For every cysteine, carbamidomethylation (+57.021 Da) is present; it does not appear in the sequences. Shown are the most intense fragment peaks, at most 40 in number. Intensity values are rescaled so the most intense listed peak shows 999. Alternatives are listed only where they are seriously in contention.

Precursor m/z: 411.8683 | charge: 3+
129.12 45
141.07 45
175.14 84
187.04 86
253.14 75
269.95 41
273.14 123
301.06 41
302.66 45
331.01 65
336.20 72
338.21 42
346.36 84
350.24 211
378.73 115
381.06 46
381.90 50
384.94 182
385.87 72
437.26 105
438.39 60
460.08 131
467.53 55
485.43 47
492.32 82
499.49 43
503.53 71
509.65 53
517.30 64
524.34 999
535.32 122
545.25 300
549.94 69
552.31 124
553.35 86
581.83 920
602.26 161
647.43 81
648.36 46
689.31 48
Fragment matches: 301.06 -> y3+ | 545.25 -> y5+ | 273.14 -> y5++ | 602.26 -> y6+ | 350.24 -> y7++ | 378.73 -> y8++ | 524.34 -> y10++ | 581.83 -> y11++ | 187.04 -> b2+ | 535.32 -> b5+ | 689.31 -> b7+ | 129.12 -> y1-H2O+ | 517.30 -> b5-H2O+ | 384.94 -> b8-H2O++ | 460.08 -> y9++ or b4-H2O+
Best hit: ADKYGPGPM[Oxidation]GPK
Confidence: 0.99
Formula: C54H84N14O17S
Precursor error: -2.3 ppm
Bonds covered: 7 of 11

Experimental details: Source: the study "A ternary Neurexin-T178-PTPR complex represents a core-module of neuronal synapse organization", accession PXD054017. The study covers Mus musculus and Rattus norvegicus. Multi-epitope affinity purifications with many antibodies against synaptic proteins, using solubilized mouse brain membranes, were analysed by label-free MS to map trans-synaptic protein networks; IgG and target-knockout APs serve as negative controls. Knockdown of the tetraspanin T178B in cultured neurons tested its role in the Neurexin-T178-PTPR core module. Conditions of this sample: material: brain membrane fraction; genotype: NRX3 knockout; treatment: affinity purification with anti-NRX3; method: Orbitrap Elite, CID top10. Proteolytic enzyme: trypsin. How were the ions fragmented? By CID. Fragments were measured at unit resolution, so match them within 0.5 m/z.